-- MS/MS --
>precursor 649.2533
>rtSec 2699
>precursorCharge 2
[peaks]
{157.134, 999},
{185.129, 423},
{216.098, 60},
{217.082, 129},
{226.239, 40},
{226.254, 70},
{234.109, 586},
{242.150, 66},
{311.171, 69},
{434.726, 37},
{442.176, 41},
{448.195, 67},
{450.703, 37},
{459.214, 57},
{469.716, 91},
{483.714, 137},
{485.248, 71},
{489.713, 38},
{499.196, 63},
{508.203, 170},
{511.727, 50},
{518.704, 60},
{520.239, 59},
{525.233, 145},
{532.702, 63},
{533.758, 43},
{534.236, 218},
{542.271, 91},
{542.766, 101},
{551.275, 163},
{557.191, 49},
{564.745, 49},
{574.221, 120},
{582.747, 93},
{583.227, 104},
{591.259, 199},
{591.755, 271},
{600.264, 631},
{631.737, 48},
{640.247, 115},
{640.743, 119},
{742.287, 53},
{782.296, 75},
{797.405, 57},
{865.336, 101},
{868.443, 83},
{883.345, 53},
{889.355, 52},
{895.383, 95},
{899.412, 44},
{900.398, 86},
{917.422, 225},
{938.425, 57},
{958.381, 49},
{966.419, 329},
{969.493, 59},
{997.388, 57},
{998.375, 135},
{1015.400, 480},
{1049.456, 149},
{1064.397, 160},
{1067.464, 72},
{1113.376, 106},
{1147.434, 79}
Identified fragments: 157.134 (a2), 185.129 (b2), 216.098 (y2-H2O), 217.082 (y2-NH3), 234.109 (y2), 242.150 (b3), 311.171 (b4-H3PO4), 448.195 (b8-H3PO4++), 483.714 (b9-H3PO4++), 508.203 (y9-H3PO4++), 532.702 (b9++), 534.236 (b10-H3PO4++), 557.191 (y9++), 564.745 (y10-H3PO4++), 574.221 (b10-H2O++), 583.227 (b10++), 600.264 (parent-H3PO4++), 640.247 (parent-H2O++), 640.743 (parent-NH3++), 742.287 (y6), 889.355 (y7), 895.383 (b8-H3PO4), 958.381 (y8-H3PO4), 966.419 (b9-H3PO4), 1015.400 (y9-H3PO4), 1064.397 (b9), 1067.464 (b10-H3PO4), 1113.376 (y9), 1147.434 (b10-H2O)
Interpretation: ALGS[Phospho]FRS[Phospho]NATN (99%)
Precursor error: +1.5 ppm
Matched intensity: 65%
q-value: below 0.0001
Observed mass: 1296.492 Da

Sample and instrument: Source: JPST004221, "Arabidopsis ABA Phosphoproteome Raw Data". The sample was taken from Arabidopsis thaliana. The sample: strain: Col-0; genotype: wild type; material: shoot; treatment: abscisic acid (ABA); dose: 50 µM; time: 90 min; extract: phosphopeptide enrichment (HAMMOC). Proteins were digested with trypsin. Instrument = Q Exactive; fragmentation = HCD.